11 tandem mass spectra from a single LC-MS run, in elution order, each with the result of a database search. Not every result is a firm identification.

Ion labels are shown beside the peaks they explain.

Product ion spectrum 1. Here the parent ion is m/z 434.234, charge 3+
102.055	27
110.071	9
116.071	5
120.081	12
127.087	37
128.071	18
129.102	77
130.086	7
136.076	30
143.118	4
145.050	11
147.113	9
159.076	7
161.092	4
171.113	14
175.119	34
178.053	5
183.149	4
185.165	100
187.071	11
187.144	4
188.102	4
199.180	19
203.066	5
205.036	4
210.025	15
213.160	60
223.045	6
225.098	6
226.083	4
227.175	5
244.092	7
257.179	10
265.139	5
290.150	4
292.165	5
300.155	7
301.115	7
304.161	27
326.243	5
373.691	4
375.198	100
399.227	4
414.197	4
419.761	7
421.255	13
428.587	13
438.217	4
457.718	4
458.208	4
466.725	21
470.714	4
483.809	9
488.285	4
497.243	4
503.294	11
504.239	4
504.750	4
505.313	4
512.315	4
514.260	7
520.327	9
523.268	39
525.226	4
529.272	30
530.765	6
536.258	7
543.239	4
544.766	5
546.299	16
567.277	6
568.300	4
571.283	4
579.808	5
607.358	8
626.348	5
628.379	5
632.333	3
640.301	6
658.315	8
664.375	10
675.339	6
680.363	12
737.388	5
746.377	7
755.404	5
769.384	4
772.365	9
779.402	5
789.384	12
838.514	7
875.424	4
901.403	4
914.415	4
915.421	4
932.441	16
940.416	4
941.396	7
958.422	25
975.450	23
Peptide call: unknown

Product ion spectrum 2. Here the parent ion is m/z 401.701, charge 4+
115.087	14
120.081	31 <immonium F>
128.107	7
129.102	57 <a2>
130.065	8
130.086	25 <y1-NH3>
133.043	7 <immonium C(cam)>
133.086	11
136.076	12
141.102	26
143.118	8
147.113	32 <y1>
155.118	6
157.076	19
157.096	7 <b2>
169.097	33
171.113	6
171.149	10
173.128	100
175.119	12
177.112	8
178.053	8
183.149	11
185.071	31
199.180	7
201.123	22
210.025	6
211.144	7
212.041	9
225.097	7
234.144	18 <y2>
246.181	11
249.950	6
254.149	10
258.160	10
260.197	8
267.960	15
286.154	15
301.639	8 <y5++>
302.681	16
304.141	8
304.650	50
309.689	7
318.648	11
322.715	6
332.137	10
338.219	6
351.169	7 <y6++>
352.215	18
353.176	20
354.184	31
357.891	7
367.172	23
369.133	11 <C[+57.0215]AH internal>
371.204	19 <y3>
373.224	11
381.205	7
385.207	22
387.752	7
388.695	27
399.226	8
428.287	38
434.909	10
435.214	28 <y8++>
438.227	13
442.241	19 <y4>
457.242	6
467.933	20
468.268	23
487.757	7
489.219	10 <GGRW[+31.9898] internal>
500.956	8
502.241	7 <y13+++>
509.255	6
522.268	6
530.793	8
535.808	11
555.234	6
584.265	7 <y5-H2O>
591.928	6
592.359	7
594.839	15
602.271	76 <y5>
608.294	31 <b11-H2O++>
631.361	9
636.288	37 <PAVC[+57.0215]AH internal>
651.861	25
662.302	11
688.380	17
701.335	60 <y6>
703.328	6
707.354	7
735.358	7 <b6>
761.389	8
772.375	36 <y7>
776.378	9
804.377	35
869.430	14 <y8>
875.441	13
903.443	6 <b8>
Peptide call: VGGRW[+31.9898]FPAVC[+57.0215]AHSK
Confidence: probable
Theoretical neutral mass: 1602.7725 Da | Bonds covered: 10 of 13 | Source protein: Double-stranded RNA-specific adenosine deaminase (ADAR, P55265)

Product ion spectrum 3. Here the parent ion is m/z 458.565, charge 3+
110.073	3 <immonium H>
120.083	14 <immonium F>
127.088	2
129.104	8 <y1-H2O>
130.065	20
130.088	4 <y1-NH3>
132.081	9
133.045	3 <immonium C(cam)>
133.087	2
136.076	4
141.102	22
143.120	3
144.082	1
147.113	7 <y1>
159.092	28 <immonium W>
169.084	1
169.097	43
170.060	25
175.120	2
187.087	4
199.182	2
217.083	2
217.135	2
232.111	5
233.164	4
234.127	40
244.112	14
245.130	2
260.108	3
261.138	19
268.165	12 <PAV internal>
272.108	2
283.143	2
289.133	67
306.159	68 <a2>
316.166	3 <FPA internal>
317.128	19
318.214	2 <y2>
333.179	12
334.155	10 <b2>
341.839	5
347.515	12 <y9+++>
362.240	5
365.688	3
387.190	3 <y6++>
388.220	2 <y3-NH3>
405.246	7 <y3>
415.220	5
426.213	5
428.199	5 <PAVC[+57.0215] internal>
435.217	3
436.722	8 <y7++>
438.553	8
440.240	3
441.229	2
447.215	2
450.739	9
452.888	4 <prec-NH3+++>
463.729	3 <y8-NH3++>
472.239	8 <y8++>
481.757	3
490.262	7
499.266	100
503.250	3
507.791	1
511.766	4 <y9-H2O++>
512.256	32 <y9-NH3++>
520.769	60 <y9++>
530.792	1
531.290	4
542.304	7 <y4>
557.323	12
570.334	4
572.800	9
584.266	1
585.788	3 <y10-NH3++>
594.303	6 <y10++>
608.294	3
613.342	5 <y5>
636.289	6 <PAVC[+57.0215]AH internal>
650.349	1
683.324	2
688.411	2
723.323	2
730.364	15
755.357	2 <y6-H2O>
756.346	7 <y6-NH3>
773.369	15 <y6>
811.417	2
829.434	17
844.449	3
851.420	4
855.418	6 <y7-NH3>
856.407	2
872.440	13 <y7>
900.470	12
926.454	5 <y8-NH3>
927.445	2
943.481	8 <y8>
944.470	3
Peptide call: WFPAVC[+57.0215]AHSK[+43.0058]K
Confidence: probable
Theoretical neutral mass: 1372.6710 Da | Bonds covered: 10 of 10 | Source protein: Double-stranded RNA-specific adenosine deaminase (ADAR, P55265)

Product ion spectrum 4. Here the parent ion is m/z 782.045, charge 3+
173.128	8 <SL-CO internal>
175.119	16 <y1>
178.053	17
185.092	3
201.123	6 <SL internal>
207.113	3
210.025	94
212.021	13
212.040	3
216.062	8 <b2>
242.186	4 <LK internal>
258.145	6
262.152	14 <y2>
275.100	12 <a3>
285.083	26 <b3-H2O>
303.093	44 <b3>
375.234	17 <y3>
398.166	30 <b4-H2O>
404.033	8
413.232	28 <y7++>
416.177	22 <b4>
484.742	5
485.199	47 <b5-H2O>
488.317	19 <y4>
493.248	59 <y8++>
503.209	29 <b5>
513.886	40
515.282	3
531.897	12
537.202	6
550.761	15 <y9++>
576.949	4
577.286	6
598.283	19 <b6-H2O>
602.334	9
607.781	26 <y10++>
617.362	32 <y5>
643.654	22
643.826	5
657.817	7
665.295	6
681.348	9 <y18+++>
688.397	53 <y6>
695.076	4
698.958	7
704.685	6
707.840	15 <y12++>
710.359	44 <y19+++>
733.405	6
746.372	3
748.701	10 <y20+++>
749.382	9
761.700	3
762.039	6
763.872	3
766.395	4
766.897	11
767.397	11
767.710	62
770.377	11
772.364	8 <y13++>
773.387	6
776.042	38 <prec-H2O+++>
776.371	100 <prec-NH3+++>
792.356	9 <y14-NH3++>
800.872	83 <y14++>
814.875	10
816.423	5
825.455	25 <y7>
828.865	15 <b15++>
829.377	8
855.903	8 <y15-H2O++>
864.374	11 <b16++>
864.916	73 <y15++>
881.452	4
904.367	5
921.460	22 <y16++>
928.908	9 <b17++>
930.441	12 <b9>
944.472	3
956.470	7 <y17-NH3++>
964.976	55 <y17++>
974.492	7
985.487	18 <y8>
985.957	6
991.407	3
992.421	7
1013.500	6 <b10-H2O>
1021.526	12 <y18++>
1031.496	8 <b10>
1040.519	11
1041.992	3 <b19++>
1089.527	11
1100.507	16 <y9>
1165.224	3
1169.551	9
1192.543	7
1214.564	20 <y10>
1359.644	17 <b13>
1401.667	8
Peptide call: [+43.0058]-GDSLSLKGETVNDC[+57.0215]HAEIISR
Confidence: probable
Theoretical neutral mass: 2343.1125 Da | Bonds covered: 20 of 20 | Source protein: Double-stranded RNA-specific adenosine deaminase (ADAR, P55265)

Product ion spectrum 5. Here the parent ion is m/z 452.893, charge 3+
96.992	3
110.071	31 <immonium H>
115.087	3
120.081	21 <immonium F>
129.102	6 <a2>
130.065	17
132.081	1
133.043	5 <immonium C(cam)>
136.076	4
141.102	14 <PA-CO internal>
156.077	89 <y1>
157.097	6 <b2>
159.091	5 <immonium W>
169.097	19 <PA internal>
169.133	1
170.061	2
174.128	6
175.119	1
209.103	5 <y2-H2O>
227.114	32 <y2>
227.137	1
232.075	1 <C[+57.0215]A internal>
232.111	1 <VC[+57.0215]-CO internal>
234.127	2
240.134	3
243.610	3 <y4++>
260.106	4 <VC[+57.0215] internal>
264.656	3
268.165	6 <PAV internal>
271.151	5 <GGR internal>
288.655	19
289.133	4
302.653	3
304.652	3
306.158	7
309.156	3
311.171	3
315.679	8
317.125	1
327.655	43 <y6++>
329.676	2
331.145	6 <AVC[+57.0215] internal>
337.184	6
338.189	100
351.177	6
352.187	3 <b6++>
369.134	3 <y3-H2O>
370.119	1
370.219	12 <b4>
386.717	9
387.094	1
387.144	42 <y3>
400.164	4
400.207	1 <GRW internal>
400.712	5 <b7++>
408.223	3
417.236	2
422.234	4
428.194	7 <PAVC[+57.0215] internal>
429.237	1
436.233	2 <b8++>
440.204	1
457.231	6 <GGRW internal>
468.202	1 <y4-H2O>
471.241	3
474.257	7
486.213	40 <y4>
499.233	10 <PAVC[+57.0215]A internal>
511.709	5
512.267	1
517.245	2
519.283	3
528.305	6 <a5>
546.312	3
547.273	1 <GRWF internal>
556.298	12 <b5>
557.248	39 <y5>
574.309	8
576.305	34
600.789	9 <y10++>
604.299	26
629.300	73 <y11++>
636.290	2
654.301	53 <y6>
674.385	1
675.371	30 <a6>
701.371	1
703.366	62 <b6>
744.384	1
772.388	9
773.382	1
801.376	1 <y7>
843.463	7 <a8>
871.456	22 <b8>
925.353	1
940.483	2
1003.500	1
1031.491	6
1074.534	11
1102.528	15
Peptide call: VGGRWFPAVC[+57.0215]AH
Confidence: confident
Theoretical neutral mass: 1355.6557 Da | Bonds covered: 10 of 11 | Source protein: Double-stranded RNA-specific adenosine deaminase (ADAR, P55265)

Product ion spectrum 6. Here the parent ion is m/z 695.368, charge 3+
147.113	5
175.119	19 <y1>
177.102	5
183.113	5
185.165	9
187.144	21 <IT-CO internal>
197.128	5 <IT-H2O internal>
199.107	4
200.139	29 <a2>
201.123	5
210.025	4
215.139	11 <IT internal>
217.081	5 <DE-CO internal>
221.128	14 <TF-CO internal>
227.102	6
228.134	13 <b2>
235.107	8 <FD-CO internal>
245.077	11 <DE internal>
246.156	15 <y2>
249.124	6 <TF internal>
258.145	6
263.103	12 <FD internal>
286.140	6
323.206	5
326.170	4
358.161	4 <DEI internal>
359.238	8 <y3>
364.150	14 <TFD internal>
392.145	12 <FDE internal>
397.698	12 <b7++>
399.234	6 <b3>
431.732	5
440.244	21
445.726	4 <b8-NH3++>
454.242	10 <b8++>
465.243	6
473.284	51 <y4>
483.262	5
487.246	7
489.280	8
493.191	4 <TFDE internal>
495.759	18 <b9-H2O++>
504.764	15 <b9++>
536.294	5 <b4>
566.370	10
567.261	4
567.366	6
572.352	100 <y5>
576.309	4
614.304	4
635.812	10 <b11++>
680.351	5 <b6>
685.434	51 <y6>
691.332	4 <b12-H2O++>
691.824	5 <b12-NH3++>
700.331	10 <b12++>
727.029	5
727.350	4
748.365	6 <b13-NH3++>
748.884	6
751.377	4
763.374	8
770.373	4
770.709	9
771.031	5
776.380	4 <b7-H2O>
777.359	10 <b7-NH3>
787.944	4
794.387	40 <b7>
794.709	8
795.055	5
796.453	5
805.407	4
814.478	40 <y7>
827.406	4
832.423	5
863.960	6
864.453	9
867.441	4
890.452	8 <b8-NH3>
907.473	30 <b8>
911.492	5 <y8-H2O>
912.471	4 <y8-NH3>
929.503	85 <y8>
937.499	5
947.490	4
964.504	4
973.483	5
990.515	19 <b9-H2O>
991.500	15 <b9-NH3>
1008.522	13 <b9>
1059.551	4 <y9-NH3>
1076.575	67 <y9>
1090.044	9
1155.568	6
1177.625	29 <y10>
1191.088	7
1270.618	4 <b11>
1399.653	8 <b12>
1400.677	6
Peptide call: NIK[+43.0058]HSGNITFDEIVNIAR
Confidence: probable
Theoretical neutral mass: 2083.0811 Da | Bonds covered: 15 of 17 | Source protein: Large ribosomal subunit protein uL11 (RPL12, P30050)

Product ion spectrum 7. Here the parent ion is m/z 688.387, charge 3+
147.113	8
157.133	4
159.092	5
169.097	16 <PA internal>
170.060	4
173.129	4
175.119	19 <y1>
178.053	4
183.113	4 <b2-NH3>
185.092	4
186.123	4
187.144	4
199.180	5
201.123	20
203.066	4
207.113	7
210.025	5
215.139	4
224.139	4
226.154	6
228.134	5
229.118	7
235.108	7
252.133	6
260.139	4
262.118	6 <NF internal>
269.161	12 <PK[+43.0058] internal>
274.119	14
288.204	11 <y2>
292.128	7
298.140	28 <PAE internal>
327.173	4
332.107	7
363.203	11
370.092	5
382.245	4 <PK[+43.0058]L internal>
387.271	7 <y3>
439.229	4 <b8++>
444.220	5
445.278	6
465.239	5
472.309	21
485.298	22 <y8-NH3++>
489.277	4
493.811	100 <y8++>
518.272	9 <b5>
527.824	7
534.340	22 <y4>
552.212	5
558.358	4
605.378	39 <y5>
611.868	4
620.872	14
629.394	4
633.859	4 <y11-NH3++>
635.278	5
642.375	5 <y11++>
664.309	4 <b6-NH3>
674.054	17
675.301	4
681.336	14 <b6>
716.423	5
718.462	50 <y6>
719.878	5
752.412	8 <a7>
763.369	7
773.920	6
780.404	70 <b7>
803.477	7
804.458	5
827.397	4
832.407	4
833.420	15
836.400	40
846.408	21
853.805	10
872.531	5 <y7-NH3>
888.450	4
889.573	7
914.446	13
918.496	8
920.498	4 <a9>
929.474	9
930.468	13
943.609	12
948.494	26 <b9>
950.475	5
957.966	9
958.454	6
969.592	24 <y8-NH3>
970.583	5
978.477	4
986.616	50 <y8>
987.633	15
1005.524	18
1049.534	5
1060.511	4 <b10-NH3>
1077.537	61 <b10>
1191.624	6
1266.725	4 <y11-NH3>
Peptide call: KAGNFYVPAEPK[+43.0058]LAFVIR
Confidence: probable
Theoretical neutral mass: 2062.1364 Da | Bonds covered: 12 of 17 | Source protein: Large ribosomal subunit protein uL30 (RPL7, P18124)

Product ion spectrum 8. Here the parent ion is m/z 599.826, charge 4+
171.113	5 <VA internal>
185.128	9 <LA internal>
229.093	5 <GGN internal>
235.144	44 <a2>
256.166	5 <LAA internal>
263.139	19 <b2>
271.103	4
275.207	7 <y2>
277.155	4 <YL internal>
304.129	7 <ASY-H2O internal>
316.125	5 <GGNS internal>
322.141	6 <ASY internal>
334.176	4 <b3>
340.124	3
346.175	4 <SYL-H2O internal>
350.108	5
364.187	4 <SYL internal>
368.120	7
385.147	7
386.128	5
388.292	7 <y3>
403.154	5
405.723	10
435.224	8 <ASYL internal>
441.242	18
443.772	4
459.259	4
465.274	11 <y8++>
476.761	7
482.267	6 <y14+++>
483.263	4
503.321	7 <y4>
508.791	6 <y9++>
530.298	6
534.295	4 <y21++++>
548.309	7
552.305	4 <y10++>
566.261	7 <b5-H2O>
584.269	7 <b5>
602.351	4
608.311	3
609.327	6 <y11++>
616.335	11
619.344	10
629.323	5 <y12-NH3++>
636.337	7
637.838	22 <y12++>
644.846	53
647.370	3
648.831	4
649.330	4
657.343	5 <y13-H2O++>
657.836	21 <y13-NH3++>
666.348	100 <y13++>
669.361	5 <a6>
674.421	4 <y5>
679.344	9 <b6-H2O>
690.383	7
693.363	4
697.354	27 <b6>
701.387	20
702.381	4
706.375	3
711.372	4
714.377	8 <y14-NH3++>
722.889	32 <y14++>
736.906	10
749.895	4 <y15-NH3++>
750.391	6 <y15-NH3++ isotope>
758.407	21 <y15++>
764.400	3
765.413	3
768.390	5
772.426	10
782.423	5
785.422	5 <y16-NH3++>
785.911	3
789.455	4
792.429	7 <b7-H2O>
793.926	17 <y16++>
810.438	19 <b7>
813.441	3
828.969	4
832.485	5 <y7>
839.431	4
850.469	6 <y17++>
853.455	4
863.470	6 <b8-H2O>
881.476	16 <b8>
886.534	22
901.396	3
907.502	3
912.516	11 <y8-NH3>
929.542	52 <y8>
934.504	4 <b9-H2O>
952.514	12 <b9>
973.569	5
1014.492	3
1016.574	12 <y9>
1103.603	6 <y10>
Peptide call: YVASYLLAALGGNSSPSAK[+43.0058]DIKK
Confidence: probable
Theoretical neutral mass: 2395.2747 Da | Bonds covered: 18 of 22 | Source protein: Large ribosomal subunit protein P2 (RPLP2, P05387)

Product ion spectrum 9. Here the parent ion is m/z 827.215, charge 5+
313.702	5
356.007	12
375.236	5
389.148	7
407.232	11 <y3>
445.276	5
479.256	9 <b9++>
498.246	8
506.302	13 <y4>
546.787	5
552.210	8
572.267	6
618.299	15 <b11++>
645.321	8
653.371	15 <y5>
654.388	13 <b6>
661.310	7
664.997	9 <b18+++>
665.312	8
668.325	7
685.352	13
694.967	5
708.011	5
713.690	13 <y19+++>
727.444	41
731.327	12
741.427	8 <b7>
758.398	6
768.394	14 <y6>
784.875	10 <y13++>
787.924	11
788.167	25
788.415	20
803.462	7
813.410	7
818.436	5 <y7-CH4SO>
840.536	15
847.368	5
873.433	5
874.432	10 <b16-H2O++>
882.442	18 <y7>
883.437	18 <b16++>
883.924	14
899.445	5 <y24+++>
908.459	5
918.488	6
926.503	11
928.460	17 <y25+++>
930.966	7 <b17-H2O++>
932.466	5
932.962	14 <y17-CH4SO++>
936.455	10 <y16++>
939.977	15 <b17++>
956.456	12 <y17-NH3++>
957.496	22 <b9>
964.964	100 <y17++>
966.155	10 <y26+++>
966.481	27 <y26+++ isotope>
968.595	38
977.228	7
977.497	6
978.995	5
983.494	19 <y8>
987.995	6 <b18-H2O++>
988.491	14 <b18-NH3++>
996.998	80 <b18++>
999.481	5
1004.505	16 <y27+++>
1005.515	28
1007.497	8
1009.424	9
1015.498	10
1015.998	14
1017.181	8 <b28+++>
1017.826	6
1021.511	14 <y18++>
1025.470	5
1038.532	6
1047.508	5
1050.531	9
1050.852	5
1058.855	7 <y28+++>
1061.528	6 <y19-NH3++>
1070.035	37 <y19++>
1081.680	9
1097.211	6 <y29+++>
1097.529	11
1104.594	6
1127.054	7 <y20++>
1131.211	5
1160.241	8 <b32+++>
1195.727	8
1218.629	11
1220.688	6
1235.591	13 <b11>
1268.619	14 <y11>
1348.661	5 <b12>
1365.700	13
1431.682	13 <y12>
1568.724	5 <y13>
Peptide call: LIKNNASTDYDLSDKSINPLGGFVHYGEVTNDFVM[+15.9949]LK via the M+1 peak
Confidence: confident
Theoretical neutral mass: 4130.0307 Da | Bonds covered: 24 of 36 | Source protein: Large ribosomal subunit protein uL3 (RPL3, P39023)

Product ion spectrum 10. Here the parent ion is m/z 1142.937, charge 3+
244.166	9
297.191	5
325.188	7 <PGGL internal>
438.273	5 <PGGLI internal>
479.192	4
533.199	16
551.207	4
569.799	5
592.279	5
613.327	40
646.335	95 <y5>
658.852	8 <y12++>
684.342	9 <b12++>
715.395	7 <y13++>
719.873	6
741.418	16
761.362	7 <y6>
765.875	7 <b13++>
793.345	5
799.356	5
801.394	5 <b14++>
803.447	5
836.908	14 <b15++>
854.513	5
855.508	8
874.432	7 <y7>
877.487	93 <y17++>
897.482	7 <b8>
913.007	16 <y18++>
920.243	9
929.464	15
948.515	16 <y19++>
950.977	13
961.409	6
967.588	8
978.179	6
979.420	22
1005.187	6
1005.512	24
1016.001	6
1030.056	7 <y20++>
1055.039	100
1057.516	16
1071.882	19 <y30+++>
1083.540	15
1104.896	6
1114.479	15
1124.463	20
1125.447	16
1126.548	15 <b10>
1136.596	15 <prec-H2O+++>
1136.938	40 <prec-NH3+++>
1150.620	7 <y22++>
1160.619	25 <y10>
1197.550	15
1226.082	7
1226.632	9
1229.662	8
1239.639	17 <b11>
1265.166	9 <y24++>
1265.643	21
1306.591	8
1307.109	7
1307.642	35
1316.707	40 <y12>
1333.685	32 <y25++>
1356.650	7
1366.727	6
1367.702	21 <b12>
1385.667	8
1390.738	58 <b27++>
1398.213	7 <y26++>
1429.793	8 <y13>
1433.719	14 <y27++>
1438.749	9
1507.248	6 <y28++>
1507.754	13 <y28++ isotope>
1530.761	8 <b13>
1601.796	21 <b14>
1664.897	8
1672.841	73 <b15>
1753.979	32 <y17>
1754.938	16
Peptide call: IVSLFAEHNDLQYAAPGGLIGVGTKIDPTLC[+57.0215]R via the M+1 peak
Confidence: confident
Theoretical neutral mass: 3424.7813 Da | Bonds covered: 18 of 31

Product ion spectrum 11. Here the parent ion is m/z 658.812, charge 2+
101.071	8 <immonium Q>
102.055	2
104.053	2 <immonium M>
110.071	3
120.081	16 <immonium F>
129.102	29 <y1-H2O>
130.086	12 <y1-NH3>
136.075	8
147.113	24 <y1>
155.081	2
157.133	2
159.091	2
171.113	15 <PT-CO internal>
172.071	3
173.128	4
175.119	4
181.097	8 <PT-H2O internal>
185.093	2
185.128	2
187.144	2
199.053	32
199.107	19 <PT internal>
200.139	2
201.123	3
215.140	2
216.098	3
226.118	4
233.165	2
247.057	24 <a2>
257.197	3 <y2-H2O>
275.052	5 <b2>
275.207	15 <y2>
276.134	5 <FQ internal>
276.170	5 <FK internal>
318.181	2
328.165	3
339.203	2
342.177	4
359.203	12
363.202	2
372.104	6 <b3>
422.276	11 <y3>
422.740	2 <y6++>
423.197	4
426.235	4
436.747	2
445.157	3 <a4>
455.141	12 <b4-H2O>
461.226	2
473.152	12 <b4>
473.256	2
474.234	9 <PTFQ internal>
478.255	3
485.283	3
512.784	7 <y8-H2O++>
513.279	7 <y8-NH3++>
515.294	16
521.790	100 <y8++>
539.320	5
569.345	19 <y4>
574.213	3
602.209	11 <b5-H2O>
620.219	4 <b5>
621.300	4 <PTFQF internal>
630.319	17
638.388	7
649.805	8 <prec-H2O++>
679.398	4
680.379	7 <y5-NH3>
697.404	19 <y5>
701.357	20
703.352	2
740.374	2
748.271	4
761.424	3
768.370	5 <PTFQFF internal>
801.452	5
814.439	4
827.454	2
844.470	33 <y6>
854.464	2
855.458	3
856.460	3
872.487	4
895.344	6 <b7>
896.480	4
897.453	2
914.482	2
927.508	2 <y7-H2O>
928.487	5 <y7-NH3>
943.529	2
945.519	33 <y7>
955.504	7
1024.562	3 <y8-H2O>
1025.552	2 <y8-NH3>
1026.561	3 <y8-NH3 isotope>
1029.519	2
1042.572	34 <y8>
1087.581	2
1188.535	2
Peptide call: C[+39.9949]MPTFQFFKK
Confidence: likely

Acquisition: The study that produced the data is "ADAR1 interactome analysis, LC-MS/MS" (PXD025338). Species: Homo sapiens. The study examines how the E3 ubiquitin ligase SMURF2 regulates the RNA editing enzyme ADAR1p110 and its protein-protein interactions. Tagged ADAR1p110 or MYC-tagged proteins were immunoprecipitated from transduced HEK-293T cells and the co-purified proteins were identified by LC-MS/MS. Sample details: strain: HEK-293T; material: cells. The protease used was trypsin. Data were collected with HCD fragmentation on Q Exactive.